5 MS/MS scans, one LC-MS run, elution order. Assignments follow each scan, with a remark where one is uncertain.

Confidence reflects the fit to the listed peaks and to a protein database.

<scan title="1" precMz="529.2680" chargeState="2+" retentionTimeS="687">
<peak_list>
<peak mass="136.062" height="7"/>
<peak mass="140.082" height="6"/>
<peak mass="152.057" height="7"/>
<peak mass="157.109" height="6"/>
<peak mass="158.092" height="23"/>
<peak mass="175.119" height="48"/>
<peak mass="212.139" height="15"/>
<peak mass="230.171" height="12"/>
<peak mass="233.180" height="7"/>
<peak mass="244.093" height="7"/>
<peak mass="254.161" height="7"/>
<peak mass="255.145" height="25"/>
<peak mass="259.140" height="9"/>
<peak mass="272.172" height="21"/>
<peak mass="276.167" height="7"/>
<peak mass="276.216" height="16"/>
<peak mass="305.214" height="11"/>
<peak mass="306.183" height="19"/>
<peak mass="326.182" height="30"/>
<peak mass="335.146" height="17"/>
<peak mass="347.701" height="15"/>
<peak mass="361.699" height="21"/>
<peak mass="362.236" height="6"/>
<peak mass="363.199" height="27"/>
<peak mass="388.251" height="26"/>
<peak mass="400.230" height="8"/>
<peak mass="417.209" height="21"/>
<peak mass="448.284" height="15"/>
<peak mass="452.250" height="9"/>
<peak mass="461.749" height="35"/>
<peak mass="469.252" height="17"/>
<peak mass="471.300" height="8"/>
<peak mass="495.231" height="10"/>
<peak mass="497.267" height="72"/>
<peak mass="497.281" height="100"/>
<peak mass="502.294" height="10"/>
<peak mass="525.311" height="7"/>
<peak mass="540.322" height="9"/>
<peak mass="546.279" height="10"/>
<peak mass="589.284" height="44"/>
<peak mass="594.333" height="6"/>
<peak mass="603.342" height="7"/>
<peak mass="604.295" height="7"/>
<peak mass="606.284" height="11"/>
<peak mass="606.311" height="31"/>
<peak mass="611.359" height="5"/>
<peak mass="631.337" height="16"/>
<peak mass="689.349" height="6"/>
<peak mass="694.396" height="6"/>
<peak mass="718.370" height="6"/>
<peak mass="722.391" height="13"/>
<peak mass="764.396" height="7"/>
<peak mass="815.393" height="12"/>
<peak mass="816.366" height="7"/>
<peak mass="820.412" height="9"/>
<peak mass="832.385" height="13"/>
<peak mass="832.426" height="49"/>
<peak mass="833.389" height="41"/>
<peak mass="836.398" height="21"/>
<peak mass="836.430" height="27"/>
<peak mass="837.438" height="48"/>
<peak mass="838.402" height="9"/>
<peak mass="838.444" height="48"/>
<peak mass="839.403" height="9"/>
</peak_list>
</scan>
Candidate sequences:
1) (tmtpro)-M(ox)GGTDTR	90%
Intensity explained: 18% | Cleavages seen: 3 of 6
Labelled peaks: 175.12 = y1; 276.17 = y2; 606.28 = y6; 452.25 = b1; 157.11 = y1-H2O; 158.09 = y1-NH3; 259.14 = y2-NH3; 502.29 = b3-CH4SO; 603.34 = b4-CH4SO; 718.37 = b5-CH4SO; 497.27 = precursor-CH4SO^2; 305.21 = whole tag

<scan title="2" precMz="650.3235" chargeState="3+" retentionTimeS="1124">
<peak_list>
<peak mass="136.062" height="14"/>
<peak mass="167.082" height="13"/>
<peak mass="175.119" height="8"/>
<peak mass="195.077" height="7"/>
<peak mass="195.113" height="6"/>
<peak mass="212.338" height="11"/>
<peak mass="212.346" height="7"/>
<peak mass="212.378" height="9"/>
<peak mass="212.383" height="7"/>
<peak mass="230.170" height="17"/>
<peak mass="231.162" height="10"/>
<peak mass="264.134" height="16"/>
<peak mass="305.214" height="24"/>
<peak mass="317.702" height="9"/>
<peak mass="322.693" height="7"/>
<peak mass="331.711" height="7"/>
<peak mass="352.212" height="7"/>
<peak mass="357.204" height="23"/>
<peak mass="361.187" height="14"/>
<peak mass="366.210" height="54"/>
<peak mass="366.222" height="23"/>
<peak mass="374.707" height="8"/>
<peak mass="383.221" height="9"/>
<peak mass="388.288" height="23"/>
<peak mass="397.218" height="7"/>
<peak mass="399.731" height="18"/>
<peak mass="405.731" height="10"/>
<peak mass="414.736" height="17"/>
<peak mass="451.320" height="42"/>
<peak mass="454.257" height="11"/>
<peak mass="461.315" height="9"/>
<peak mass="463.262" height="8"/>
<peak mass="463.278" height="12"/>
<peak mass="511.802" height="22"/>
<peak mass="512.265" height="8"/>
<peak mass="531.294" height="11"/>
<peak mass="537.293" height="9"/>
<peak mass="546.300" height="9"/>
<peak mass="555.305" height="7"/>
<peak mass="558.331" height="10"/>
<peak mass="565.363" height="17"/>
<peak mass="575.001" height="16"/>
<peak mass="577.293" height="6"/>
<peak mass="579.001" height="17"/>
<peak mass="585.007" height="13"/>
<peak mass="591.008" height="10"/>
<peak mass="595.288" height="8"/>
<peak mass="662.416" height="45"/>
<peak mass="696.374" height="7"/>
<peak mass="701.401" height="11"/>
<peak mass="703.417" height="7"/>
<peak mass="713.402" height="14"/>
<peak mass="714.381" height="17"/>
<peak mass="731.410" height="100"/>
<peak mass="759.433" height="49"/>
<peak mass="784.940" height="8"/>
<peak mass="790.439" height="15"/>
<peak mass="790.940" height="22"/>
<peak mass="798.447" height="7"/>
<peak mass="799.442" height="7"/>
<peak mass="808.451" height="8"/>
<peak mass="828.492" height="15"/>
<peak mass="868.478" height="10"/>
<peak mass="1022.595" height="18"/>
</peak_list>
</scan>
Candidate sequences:
1) (tmtpro)-RNSS(ph)PPPS(ph)PNK(tmtpro)	65%
2) (tmtpro)-RNS(ph)SPPPS(ph)PNK(tmtpro)	35%
Too few site-determining ions to place the modification firmly.
Labelled peaks, taking the likeliest candidate: 451.32 = y1; 565.36 = y2; 662.42 = y3; 331.71 = y3^2; 512.27 = y6^2; 461.32 = b1; 231.16 = b1^2; 366.22 = y4-H3PO4^2; 828.49 = y5-H3PO4; 463.28 = y6-H3PO4^2; 1022.60 = y7-H3PO4; 511.80 = y7-H3PO4^2; 558.33 = b2-NH3; 322.69 = b3-H2O^2; 731.41 = b4-H3PO4; 366.21 = b4-H3PO4^2; 414.74 = b5-H3PO4^2; 463.26 = b6-H3PO4^2; 595.29 = b8-H3PO4^2; 195.11 = internal PP; 305.21 = whole tag

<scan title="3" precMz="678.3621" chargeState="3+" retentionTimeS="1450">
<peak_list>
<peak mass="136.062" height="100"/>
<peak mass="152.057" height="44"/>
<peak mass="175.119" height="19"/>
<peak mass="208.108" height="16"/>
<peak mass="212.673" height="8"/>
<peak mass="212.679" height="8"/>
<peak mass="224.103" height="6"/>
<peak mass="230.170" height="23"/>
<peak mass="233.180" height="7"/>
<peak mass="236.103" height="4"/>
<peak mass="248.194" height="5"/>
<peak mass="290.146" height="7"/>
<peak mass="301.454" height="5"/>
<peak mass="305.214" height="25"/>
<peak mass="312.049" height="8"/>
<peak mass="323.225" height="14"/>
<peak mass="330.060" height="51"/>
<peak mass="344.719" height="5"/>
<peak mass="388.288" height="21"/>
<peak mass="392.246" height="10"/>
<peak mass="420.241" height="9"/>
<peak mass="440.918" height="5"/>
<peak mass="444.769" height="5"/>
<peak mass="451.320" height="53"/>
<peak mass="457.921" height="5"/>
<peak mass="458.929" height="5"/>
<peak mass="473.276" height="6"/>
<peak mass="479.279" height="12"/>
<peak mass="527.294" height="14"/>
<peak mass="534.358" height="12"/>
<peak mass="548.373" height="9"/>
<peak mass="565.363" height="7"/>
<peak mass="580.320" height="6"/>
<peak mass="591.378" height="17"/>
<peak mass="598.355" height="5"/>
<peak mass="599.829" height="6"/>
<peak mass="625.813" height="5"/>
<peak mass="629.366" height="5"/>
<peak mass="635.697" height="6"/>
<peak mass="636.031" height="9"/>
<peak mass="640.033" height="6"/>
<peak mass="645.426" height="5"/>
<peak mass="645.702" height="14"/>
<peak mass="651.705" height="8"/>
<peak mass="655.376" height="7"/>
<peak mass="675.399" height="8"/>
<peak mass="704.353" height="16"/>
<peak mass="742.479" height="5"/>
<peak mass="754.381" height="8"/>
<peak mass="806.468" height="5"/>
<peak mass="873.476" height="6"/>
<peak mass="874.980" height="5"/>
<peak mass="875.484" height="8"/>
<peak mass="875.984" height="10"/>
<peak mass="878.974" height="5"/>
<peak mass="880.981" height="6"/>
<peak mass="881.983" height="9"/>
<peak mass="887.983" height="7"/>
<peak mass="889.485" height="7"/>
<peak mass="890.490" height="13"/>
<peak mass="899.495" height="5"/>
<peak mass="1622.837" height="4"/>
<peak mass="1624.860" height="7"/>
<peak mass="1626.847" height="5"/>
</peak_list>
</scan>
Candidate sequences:
1) (tmtpro)-SSPVNRPSS(ph)ATNK(tmtpro)	75%
2) (tmtpro)-SSPVNRPS(ph)SATNK(tmtpro)	15%
3) (tmtpro)-SSPVNRPSSAT(ph)NK(tmtpro)	5%
Too few site-determining ions to place the modification firmly.
Labelled peaks, taking the likeliest candidate: 451.32 = y1; 565.36 = y2; 392.25 = b1; 479.28 = b2; 675.40 = b4; 473.28 = b6^2; 806.47 = y5-H3PO4; 599.83 = b9-H3PO4^2; 645.70 = precursor-H3PO4^3; 305.21 = whole tag

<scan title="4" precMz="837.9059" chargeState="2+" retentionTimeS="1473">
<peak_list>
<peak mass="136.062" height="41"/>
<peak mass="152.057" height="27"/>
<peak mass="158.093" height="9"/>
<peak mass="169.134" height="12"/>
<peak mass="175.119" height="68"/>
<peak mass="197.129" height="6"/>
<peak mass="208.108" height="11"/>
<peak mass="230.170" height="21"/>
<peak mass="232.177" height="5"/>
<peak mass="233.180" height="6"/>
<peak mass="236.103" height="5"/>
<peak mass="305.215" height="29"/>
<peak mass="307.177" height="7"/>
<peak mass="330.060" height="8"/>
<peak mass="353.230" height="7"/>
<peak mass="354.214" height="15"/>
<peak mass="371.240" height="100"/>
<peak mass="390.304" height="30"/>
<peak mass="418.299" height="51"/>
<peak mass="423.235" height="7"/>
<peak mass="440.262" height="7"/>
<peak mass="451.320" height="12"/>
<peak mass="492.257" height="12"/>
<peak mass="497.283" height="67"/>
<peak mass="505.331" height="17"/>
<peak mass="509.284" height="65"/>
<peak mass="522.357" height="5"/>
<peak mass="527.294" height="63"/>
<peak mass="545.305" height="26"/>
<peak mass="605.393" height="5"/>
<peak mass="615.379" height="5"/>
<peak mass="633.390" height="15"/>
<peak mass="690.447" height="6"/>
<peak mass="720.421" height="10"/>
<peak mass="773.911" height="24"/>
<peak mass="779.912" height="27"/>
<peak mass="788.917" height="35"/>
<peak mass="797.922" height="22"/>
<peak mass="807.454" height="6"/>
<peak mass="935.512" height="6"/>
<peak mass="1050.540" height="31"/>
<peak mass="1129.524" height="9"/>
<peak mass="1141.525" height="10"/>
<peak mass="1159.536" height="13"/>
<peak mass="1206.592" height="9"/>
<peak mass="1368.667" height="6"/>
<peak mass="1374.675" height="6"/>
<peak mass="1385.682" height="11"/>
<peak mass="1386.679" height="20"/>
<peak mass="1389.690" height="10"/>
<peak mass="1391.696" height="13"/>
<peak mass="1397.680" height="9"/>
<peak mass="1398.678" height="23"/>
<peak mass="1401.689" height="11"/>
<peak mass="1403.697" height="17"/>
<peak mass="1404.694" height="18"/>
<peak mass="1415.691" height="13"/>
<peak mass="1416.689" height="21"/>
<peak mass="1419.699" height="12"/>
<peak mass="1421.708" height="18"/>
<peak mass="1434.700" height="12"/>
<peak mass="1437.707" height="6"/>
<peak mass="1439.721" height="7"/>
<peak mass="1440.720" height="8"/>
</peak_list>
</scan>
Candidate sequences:
1) (tmtpro)-LSQSSQDSS(ph)PVR	98%
Intensity explained: 45% | Cleavages seen: 9 of 11
Labelled peaks: 175.12 = y1; 371.24 = y3; 418.30 = b1; 505.33 = b2; 633.39 = b3; 720.42 = b4; 807.45 = b5; 935.51 = b6; 1050.54 = b7; 158.09 = y1-NH3; 353.23 = y3-H2O; 354.21 = y3-NH3; 440.26 = y4-H3PO4; 527.29 = y5-H3PO4; 1159.54 = y11-H3PO4; 615.38 = b3-H2O; 1206.59 = b9-H3PO4; 390.30 = a1; 605.39 = a3; 788.92 = precursor-H3PO4^2; 169.13 = internal PV-CO; 197.13 = internal PV; 305.22 = whole tag

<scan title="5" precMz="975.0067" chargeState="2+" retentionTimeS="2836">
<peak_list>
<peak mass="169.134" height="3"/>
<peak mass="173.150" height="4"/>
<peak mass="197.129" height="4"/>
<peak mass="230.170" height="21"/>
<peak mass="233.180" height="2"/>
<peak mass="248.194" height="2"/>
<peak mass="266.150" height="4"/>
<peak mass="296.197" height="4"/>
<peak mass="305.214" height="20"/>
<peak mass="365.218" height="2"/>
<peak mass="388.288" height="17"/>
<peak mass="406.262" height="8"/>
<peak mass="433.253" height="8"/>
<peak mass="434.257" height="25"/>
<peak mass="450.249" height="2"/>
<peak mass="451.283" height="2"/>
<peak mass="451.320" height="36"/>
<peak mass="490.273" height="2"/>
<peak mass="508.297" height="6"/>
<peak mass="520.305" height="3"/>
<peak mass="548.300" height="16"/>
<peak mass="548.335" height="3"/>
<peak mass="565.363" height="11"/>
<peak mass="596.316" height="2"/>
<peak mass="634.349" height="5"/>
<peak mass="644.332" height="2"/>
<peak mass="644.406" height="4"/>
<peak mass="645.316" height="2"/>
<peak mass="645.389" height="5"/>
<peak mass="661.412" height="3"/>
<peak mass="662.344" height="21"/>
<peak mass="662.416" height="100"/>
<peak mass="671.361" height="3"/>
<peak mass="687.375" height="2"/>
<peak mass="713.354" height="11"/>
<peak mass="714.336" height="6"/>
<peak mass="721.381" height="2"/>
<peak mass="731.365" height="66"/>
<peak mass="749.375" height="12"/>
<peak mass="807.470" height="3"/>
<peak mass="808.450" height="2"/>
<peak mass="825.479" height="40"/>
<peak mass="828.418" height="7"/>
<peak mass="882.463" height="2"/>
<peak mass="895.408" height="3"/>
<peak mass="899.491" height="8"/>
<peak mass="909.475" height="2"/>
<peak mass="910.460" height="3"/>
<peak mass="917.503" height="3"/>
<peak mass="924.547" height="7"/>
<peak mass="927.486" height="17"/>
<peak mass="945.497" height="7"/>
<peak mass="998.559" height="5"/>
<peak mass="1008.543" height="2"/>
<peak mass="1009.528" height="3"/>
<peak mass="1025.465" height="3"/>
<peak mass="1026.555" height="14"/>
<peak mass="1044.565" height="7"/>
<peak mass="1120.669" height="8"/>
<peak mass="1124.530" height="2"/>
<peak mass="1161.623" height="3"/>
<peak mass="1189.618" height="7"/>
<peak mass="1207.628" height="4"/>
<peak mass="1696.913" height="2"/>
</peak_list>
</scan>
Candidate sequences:
1) (tmtpro)-ENNS(ph)PVVYPNK(tmtpro)	99%
Intensity explained: 75% | Cleavages seen: 9 of 10
Labelled peaks: 451.32 = y1; 565.36 = y2; 662.42 = y3; 825.48 = y4; 924.55 = y5; 1120.67 = y7; 644.33 = y8^2; 434.26 = b1; 548.30 = b2; 662.34 = b3; 1025.47 = b6; 1124.53 = b7; 548.34 = y2-NH3; 644.41 = y3-H2O; 645.39 = y3-NH3; 807.47 = y4-H2O; 808.45 = y4-NH3; 749.38 = y10-H2O^2; 645.32 = b3-NH3; 731.37 = b4-H3PO4; 828.42 = b5-H3PO4; 927.49 = b6-H3PO4; 1026.56 = b7-H3PO4; 1189.62 = b8-H3PO4; 406.26 = a1; 520.31 = a2; 634.35 = a3; 169.13 = internal PV-CO; 197.13 = internal PV; 296.20 = internal PVV; 305.21 = whole tag

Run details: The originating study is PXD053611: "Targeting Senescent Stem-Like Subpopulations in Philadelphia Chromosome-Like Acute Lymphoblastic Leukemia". The sample derives from Mus musculus. The digestion used trypsin. Recorded with HCD fragmentation (instrument: Q Exactive HF).